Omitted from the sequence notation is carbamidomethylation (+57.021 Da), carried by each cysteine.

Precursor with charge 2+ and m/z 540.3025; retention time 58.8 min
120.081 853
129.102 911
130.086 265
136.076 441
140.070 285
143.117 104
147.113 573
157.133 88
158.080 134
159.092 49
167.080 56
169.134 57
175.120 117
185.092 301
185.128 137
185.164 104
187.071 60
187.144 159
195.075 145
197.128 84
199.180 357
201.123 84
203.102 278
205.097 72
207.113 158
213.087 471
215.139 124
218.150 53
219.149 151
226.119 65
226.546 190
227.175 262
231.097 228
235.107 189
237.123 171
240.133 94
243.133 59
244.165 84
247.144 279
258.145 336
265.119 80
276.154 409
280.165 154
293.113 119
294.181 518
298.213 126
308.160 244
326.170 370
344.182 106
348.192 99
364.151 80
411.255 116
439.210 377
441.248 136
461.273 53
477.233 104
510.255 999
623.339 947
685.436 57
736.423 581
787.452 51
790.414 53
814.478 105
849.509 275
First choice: ETLLIAYEK 99%
Chemical formula: C50H82N10O16
Monoisotopic mass: 1078.5910 Da
Error: -0.5 ppm
Matched intensity: 64%
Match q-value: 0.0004
Species: Fervidobacterium pennivorans
Residues the ladder does not order: E1-T2, A6-Y7
Identified fragments: y1-H2O (129.102) | y1-NH3 (130.086) | Imm-Y (136.076) | y1 (147.113) | internal-IA-CO (157.133) | internal-IA (185.128) | internal-TL-CO (187.144) | internal-TL-H2O (197.128) | internal-LL-CO (199.180) | a2 (203.102) | internal-AY-CO (207.113) | b2-H2O (213.087) | internal-TL (215.139) | internal-LL (227.175) | b2 (231.097) | internal-AY (235.107) | y2-H2O (258.145) | internal-YE-CO (265.119) | y2 (276.154) | internal-YE (293.113) | internal-LIA (298.213) | b3-H2O (326.170) | b3 (344.182) | internal-IAY (348.192) | internal-AYE (364.151) | internal-LIAY (461.273) | internal-IAYE (477.233) | y4 (510.255) | y5 (623.339) | y6 (736.423) | y7 (849.509)

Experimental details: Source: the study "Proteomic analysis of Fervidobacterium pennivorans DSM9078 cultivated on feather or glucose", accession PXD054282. Sample species: Fervidobacterium pennivorans DSM 9078. Sample details: strain: DSM 9078; genome: CP003260. Digestion protease: trypsin. Mass spectrometer used: Orbitrap Exploris 480.